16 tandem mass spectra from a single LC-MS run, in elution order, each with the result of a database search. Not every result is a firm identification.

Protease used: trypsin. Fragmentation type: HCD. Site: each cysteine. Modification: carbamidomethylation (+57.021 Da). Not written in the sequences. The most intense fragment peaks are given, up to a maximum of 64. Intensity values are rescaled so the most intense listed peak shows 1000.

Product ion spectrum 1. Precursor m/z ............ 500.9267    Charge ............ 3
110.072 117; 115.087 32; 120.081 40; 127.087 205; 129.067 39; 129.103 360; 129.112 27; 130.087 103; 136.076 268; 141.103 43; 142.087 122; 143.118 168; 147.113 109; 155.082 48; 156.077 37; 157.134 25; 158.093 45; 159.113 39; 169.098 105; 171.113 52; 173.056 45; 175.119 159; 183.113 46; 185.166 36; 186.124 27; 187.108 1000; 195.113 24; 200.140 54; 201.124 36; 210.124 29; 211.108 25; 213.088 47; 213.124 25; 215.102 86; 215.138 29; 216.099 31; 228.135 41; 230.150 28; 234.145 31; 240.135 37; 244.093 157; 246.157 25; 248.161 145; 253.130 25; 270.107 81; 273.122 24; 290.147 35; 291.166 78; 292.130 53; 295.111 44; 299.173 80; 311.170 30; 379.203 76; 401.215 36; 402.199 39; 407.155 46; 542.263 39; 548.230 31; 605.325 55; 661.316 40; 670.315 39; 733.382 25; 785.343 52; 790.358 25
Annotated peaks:
147.11,y1 +K
234.15,y2 +S
291.17,y3 +G
605.33,y6 +SVQ
733.38,y8 +GA
171.11,b2 +AV
299.17,b3 +Q
129.10,y1-H2O
130.09,y1-NH3
401.22,y4-H2O
402.20,y4-NH3
143.12,a2
Putative IDs:
1. AVQVTGPDGASVQGSK, 90%
Mass error: +0.2 ppm
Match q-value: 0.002

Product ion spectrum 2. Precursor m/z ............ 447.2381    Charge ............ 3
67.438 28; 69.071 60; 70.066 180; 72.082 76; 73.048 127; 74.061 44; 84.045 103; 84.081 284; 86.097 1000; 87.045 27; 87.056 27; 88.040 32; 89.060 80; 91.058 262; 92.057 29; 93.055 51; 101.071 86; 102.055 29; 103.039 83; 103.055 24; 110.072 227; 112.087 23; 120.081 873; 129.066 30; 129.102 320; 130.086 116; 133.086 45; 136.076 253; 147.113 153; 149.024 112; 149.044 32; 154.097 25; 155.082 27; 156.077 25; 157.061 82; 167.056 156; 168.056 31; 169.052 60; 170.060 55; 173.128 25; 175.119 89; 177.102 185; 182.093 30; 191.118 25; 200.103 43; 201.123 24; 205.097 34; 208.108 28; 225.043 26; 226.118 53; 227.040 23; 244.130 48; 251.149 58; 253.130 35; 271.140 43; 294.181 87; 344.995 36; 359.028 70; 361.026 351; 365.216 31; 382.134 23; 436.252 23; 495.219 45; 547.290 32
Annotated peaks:
147.11,y1 +K
74.06,y1++
294.18,y2 +F
365.22,y3 +A
436.25,y4 +A
205.10,b2 +GF
129.10,y1-H2O
130.09,y1-NH3
547.29,y5-NH3
177.10,a2
271.14,internal-QAA
84.05,immonium Q-NH3
84.08,immonium K-NH3
86.10,immonium L/I
87.06,immonium N
88.04,immonium D
101.07,immonium Q
120.08,immonium F
Putative IDs:
1. GFDKNTIQAAFK, 90%
Mass error: -0.5 ppm
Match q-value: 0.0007

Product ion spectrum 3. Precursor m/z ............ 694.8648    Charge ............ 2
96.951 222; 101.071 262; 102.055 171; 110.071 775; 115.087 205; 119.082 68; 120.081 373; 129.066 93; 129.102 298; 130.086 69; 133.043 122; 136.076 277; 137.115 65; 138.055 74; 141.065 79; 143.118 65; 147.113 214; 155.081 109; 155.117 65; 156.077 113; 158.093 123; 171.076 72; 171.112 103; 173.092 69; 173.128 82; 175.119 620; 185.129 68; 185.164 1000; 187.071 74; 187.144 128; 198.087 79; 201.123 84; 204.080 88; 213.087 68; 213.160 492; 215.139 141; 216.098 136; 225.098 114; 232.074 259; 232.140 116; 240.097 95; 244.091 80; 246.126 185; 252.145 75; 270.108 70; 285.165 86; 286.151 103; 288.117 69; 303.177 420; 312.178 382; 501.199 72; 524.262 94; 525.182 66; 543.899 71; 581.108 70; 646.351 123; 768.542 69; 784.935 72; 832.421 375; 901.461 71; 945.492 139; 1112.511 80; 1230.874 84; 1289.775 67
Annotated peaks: none made
Putative IDs: unidentified

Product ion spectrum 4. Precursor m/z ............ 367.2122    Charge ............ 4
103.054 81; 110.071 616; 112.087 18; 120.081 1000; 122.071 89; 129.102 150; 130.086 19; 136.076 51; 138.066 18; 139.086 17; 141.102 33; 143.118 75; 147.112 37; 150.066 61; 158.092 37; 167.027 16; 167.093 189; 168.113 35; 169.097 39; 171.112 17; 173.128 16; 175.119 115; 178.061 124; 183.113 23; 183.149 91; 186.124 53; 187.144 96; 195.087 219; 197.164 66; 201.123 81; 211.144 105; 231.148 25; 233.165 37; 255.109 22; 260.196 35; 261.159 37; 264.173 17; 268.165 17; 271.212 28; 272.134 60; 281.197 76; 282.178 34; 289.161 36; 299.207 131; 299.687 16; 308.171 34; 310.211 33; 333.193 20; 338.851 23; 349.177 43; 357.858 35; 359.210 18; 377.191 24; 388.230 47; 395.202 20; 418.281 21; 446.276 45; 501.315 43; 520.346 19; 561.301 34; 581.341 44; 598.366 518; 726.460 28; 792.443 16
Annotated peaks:
175.12,y1 +R
289.16,y2 +N
388.23,y3 +V
501.32,y4 +L
598.37,y5 +P
299.69,y5++
792.44,y7 +GH
186.12,b2 +KG
299.21,b3 +L
446.28,b4 +F
561.30,b5 +D
158.09,y1-NH3
272.13,y2-NH3
581.34,y5-NH3
168.11,b2-H2O
169.10,b2-NH3
281.20,b3-H2O
282.18,b3-NH3
141.10,b3-H2O++
271.21,a3
418.28,a4
143.12,internal-GL-CO
167.09,internal-GH-CO
171.11,internal-GL
183.15,internal-PL-CO
195.09,internal-GH
211.14,internal-PL
233.17,internal-LF-CO
261.16,internal-LF
308.17,internal-LGH
310.21,internal-PLV
110.07,immonium H
112.09,immonium R-NH3
120.08,immonium F
Putative IDs:
1. KGLFDLGHPLVNR, 99%
Mass error: -0.3 ppm
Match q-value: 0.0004

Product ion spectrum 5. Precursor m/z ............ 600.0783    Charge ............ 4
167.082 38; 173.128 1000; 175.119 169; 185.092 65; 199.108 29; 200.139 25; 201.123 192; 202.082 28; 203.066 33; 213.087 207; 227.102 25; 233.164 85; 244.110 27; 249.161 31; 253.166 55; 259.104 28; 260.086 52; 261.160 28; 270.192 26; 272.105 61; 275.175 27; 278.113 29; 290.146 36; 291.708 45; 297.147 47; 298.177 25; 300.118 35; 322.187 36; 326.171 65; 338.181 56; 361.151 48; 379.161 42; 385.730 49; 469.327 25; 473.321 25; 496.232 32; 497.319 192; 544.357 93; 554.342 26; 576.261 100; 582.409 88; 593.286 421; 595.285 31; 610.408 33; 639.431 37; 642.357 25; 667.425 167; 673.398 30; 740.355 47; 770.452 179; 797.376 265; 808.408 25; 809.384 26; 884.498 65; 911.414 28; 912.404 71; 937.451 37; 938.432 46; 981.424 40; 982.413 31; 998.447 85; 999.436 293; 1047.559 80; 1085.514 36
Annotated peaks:
473.32,y4
544.36,y5 +A
673.40,y6 +E
770.45,y7 +P
385.73,y7++
884.50,y8 +N
1047.56,y9 +Y
270.19,b2 +LR
497.32,b4 +LN
249.16,b4++
610.41,b5 +I
667.43,b6 +G
200.14,y3-NH3++
808.41,y15-H2O++
253.17,b2-NH3
469.33,a4
582.41,a5
639.43,a6
Putative IDs:
1. LRLNIGPSSSPDIYNPEAGRIK, 90%
Mass error: +1.2 ppm
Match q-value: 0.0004

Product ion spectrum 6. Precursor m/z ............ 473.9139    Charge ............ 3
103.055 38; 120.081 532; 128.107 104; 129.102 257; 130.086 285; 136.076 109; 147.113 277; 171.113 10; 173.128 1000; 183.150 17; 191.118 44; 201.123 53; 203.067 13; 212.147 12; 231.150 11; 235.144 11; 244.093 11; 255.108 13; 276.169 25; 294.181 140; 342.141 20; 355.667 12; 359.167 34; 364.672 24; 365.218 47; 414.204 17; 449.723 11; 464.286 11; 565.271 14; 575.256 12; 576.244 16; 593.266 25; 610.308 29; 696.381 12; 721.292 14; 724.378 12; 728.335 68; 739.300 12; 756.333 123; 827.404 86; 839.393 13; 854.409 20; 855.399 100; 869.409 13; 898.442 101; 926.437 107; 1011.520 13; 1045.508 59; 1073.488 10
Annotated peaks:
147.11,y1 +K
294.18,y2 +F
365.22,y3 +A
464.29,y4 +V
610.31,y10++
201.12,b2 +SL
129.10,y1-H2O
130.09,y1-NH3
276.17,y2-H2O
173.13,a2
171.11,internal-VA
203.07,internal-SD
359.17,internal-SDR
120.08,immonium F
136.08,immonium Y
Putative IDs:
1. SLSDRFSYVAFK, 90%
Mass error: +0.3 ppm
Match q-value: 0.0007

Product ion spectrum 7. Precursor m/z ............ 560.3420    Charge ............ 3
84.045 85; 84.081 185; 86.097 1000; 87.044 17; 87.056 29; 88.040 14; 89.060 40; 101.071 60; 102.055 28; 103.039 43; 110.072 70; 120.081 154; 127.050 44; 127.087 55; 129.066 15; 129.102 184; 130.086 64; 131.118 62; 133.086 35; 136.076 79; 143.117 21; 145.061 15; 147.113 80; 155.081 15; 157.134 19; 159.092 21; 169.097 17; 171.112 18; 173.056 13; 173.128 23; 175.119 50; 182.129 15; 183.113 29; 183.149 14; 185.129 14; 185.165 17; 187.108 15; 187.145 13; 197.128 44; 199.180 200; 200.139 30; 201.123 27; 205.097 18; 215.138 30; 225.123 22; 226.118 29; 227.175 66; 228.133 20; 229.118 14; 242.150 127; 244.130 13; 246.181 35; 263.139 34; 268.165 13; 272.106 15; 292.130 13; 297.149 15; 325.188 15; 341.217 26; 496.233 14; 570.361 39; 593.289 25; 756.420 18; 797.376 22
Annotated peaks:
147.11,y1 +K
246.18,y2 +V
173.13,y3++ +V
570.36,y6 +GPA
756.42,y8 +AD
227.18,b2 +LI
129.10,y1-H2O
130.09,y1-NH3
199.18,a2
127.09,internal-GP-CO
143.12,internal-AV-CO
145.06,internal-DG-CO
155.08,internal-GP
169.10,internal-PA
171.11,internal-AV
173.06,internal-DG
200.14,internal-KA
201.12,internal-ID-CO
226.12,internal-GPA
228.13,internal-QV
229.12,internal-ID
242.15,internal-LQ
244.13,internal-DK
268.17,internal-PAV
325.19,internal-GPAV
341.22,internal-LQV
84.05,immonium Q-NH3
84.08,immonium K-NH3
86.10,immonium L/I
88.04,immonium D
101.07,immonium Q
Putative IDs:
1. LILQVIDKADGPAVVK, 90%
Mass error: +0.8 ppm
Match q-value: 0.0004

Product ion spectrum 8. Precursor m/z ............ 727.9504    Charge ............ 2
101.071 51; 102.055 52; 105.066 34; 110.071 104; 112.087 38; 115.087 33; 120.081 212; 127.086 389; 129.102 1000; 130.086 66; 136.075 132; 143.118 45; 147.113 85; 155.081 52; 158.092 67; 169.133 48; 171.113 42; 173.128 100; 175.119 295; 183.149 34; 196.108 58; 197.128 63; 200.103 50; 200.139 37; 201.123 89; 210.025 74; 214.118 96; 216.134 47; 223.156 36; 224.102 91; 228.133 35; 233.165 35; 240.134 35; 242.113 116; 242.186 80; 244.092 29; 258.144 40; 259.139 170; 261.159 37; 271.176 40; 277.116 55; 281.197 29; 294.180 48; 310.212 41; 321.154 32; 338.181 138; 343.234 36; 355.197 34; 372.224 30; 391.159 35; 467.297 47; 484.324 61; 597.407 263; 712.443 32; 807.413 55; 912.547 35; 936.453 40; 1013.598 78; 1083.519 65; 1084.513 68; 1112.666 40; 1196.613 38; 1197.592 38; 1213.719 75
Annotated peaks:
175.12,y1 +R
484.32,y4 +PVL
597.41,y5 +L
912.55,y8 +SLD
1013.60,y9 +T
1112.67,y10 +V
1213.72,y11 +T
242.19,b2 +IK
343.23,b3 +T
158.09,y1-NH3
271.18,y2-NH3
467.30,y4-NH3
310.21,internal-LPV
112.09,immonium R-NH3
Putative IDs:
1. IKTVTSLDLPVLR, 98%
Mass error: -0.4 ppm
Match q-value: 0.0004

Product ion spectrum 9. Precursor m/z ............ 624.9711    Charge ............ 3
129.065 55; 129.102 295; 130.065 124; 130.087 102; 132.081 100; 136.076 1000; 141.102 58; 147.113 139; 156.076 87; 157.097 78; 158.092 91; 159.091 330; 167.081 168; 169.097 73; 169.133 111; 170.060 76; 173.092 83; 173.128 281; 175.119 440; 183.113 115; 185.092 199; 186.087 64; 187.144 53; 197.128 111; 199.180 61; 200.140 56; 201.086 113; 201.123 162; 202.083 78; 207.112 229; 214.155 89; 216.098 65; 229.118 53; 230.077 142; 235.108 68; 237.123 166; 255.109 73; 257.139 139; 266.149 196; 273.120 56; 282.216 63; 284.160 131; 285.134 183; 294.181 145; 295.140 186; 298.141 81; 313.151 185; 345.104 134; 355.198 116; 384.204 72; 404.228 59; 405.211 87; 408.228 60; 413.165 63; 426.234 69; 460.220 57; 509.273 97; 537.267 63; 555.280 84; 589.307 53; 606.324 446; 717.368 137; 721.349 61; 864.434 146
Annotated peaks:
147.11,y1 +K
294.18,y2 +F
509.27,y4 +SQ
606.32,y5 +P
721.35,y6 +D
235.11,b2 +YA
129.10,y1-H2O
130.09,y1-NH3
404.23,y3-H2O
405.21,y3-NH3
207.11,a2
266.15,internal-PSV-H2O
284.16,internal-PSV
295.14,internal-PSQ-H2O
313.15,internal-PSQ
355.20,internal-APSV
426.23,internal-PSVAA
460.22,internal-PSQF
555.28,internal-PSVAAE
136.08,immonium Y
Putative IDs:
1. YAPSVAAEVTYDPSQFK, 90%
Mass error: -1.4 ppm
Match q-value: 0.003

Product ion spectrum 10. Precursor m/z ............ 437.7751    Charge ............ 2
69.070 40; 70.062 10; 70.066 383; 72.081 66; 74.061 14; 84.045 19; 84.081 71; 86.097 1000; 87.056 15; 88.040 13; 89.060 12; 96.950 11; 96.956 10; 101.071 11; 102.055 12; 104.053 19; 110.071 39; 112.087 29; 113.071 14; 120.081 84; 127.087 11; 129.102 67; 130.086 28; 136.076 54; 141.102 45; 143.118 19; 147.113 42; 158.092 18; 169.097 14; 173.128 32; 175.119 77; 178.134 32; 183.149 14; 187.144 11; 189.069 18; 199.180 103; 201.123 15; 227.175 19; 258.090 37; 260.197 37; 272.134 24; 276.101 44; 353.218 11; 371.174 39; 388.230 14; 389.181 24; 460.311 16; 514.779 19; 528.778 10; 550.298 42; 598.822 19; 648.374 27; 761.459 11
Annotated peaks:
147.11,y1 +K
260.20,y2 +L
460.31,y4 +SL
648.37,y6 +GM
761.46,y7 +L
227.18,b2 +IL
129.10,y1-H2O
130.09,y1-NH3
199.18,a2
173.13,internal-SL-CO
189.07,internal-GM
201.12,internal-SL
258.09,internal-GMS-H2O
276.10,internal-GMS
84.08,immonium K-NH3
86.10,immonium L/I
104.05,immonium M
Putative IDs:
1. ILGMSLLK, 95%
Mass error: -0.1 ppm
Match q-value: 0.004

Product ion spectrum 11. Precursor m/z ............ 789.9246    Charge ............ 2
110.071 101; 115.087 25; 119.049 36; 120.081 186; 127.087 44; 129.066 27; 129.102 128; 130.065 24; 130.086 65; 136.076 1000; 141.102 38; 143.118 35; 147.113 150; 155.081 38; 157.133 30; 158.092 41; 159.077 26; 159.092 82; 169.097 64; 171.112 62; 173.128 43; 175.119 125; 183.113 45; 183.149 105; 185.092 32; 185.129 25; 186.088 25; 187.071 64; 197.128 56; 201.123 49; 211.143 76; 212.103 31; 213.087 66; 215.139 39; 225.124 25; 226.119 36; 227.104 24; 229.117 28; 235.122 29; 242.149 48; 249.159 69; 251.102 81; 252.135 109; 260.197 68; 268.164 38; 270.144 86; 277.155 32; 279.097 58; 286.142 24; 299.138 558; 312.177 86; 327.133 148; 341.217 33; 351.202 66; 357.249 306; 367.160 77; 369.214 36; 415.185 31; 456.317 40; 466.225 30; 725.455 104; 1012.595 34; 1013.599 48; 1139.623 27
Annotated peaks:
147.11,y1 +K
260.20,y2 +L
357.25,y3 +P
456.32,y4 +V
725.46,y7 +PAT
1139.62,y11
327.13,b2 +YY
129.10,y1-H2O
130.09,y1-NH3
299.14,a2
141.10,internal-PA-CO
143.12,internal-IG-CO
159.08,internal-GE-CO
169.10,internal-PA
171.11,internal-IG
173.13,internal-TV-CO
183.11,internal-TV-H2O
183.15,internal-PL-CO
185.09,internal-DP-CO
187.07,internal-GE
197.13,internal-VP
201.12,internal-TV
211.14,internal-PL
213.09,internal-DP
229.12,internal-ID
249.16,internal-YI-CO
252.14,internal-PAT-H2O
270.14,internal-PAT
277.16,internal-YI
369.21,internal-PATV
136.08,immonium Y
Putative IDs:
1. YYIGEIDPATVPLK, 99%
Mass error: +0.3 ppm
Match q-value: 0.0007

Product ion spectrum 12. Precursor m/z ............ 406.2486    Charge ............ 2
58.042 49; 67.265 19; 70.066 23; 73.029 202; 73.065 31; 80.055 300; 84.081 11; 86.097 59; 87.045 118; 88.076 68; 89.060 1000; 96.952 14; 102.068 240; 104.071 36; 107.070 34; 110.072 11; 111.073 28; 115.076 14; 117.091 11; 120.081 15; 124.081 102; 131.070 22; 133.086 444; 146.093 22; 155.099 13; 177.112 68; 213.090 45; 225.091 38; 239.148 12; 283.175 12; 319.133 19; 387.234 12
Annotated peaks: none made
Putative IDs: no peptide assigned

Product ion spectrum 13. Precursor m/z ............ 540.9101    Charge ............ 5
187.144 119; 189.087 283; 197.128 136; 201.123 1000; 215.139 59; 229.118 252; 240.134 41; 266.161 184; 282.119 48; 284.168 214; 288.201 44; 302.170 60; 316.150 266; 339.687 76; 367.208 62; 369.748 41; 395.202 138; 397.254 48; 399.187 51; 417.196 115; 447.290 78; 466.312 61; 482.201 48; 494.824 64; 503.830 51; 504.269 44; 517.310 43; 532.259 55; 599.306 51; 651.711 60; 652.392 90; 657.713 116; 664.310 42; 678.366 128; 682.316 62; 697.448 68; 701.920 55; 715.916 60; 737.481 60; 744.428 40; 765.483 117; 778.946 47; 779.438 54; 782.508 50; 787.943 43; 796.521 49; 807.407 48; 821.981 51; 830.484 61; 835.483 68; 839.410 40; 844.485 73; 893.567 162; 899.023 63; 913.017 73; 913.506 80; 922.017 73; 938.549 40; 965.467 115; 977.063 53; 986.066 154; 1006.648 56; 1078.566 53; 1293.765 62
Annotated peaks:
284.17,y2 +HK
397.25,y3 +L
678.37,y6 +HGS
339.69,y6++
807.41,y7 +E
1078.57,y10 +LSA
986.07,y17++
657.71,y17+++
201.12,b2 +TV
302.17,b3 +T
266.16,y2-H2O
395.20,y7-H2O++
977.06,y17-H2O++
599.31,b6-H2O
938.55,b17-H2O++
282.12,internal-HGS
316.15,internal-SLD
417.20,internal-TSLD
466.31,internal-PVLR
652.39,internal-PVLRW
Putative IDs:
1. TVTSLDLPVLRWLKLSAEHGSLHK, 90%
Mass error: +0.7 ppm
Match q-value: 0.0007

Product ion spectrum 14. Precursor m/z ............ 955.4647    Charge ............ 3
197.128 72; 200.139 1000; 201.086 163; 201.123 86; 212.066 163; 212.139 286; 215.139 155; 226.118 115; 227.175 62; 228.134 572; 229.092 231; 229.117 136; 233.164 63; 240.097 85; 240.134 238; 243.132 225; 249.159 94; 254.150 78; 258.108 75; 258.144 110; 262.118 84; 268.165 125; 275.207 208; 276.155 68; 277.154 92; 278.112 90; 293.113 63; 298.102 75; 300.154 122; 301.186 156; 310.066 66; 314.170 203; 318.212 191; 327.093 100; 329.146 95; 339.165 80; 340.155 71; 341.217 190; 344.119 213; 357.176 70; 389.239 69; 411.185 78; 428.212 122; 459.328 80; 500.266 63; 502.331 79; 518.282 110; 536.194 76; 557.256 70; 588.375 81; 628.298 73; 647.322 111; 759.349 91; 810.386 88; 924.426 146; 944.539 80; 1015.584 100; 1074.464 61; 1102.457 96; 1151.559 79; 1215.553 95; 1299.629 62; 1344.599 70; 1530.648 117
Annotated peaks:
275.21,y2 +KK
459.33,y4 +AI
588.38,y5 +E
944.54,y8 +EQV
229.09,b2 +NN
344.12,b3 +D
1102.46,b9
1215.55,b10 +I
1530.65,b13 +EGE
212.07,b2-NH3
327.09,b3-NH3
1074.46,a9
Putative IDs:
1. NNDLEMTHFIEGEYLNEQVEAIKK, 90%
Mass error: +0.9 ppm
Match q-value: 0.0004

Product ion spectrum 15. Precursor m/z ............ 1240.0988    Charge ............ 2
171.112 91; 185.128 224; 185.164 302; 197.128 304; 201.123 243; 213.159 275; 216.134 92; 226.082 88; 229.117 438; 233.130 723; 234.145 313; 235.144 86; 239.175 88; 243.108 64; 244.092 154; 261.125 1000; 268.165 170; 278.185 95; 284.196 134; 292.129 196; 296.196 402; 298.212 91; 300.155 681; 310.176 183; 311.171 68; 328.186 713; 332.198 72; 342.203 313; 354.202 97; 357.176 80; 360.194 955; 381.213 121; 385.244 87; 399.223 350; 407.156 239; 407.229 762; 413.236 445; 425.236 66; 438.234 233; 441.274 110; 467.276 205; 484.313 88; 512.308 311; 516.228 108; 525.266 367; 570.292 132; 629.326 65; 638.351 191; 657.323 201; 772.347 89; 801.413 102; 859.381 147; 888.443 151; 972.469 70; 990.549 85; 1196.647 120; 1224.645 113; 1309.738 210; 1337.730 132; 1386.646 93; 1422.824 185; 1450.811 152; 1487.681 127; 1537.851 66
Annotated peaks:
310.18,y2 +YK
407.23,y3 +P
570.29,y4 +Y
657.32,y5 +S
772.35,y6 +D
859.38,y7 +S
972.47,y8 +L
1386.65,y12
1487.68,y13 +T
261.13,b2 +M[+15.9949]L
360.19,b3 +V
197.13,b2-CH4SO
296.20,b3-CH4SO
233.13,a2
332.20,a3
342.20,internal-DLL
357.18,internal-QDL
385.24,internal-LLTG
407.16,internal-YQD
Putative IDs:
1. M[+15.9949]LVYQDLLTGDELLSDSYPYK, 99%
Mass error: -1.8 ppm
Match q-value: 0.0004
Apparently also in the isolation window: VLDLAIPVNRPGQLQSFLLSGNQNQQSYLSGFSK (3+), giving b2 213.16, y2 234.15, b3 328.19, y3 381.21, y4 438.23, b4 441.27, b5 512.31, y5 525.27, y6 638.35, y7 801.41, y8 888.44

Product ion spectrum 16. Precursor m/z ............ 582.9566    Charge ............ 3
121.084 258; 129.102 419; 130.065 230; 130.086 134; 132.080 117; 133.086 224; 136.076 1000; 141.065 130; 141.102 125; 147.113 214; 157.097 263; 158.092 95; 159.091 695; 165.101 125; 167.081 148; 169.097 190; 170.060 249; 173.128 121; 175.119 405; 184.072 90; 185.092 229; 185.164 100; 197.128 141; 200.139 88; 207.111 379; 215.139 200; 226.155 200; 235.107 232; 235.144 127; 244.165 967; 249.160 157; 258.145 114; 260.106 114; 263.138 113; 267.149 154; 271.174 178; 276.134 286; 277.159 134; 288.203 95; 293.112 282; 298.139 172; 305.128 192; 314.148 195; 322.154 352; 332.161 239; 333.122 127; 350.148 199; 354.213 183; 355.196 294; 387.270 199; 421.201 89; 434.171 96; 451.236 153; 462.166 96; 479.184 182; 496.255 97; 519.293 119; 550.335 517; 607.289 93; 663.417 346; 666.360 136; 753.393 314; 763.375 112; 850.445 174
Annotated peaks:
147.11,y1 +K
244.17,y2 +P
519.29,y4 +FQ
666.36,y5 +F
753.39,y6 +S
850.45,y7 +P
350.15,b2 +WY
129.10,y1-H2O
130.09,y1-NH3
226.16,y2-H2O
354.21,y3-H2O
355.20,y3-NH3
322.15,a2
314.15,internal-SFP-H2O
332.16,internal-SFP
607.29,internal-PSFFQ
136.08,immonium Y
159.09,immonium W
Putative IDs:
1. WYEIASFPSFFQPK, 99%
Mass error: +1.5 ppm
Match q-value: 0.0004